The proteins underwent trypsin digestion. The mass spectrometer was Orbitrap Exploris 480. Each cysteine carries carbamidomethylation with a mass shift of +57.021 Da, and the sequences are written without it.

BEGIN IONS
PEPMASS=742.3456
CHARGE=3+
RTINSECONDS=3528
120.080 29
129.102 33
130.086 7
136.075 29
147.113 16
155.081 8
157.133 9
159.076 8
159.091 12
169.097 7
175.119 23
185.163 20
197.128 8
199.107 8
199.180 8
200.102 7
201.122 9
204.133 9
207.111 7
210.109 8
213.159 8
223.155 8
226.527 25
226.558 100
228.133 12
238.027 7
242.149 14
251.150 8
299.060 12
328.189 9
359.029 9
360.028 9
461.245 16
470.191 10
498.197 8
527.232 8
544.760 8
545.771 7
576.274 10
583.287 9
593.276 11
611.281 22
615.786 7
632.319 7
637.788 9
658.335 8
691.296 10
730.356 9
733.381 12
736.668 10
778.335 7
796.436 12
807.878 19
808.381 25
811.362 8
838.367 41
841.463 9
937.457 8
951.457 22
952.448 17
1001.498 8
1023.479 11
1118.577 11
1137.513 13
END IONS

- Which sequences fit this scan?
  GTSDHLPDTVNHLFDDAQSR - 99%

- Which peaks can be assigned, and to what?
  120.080 imm(F); 159.076 b(2); 175.119 y(1); 461.245 y(4); 498.197 b(5); 544.760 y(9)++; 576.274 y(5); 583.287 a(6); 593.276 b(6)-H2O; 611.281 b(6); 637.788 b(12)++; 691.296 y(6); 736.668 p-NH3+++; 807.878 y(14)++; 808.381 y(14)++ iso1; 838.367 y(7); 951.457 y(8); 1023.479 b(10); 1137.513 b(11)

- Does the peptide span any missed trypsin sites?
  No missed sites.

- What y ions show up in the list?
  y1, y4, y5, y6, y7, y8, y9 and y14.

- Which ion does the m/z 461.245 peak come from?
  The annotation at m/z 461.245 is y(4), which stands for the last 4 residues (AQSR), charge 1+.

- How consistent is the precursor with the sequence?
  By calculation the m/z is 742.3454, which means an error of +0.2 ppm.